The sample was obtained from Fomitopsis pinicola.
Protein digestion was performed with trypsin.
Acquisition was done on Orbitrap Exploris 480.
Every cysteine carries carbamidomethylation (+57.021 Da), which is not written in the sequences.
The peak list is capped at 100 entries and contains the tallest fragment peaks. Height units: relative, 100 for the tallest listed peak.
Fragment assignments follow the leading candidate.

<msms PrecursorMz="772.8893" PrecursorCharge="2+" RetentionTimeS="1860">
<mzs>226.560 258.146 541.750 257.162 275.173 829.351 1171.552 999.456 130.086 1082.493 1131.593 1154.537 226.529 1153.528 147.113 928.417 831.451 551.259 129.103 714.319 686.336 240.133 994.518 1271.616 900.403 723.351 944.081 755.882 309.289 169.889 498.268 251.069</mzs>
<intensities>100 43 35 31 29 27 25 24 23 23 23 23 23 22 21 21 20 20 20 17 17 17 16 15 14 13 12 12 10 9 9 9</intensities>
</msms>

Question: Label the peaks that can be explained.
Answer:
mz,ion
147.113,y1
275.173,y2
831.451,y8
994.518,y9
1131.593,y10
723.351,y13 2+
551.259,b5
714.319,b6
829.351,b7
928.417,b8
999.456,b9
1171.552,b11
130.086,y1-NH3
258.146,y2-NH3
686.336,y12-NH3 2+
1082.493,b10-H2O
541.750,b10-H2O 2+
1153.528,b11-H2O
129.103,a2
257.162,a3
1154.537,b11-H2O 13C

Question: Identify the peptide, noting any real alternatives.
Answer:
1) VGQEHYDVATAVQK - confident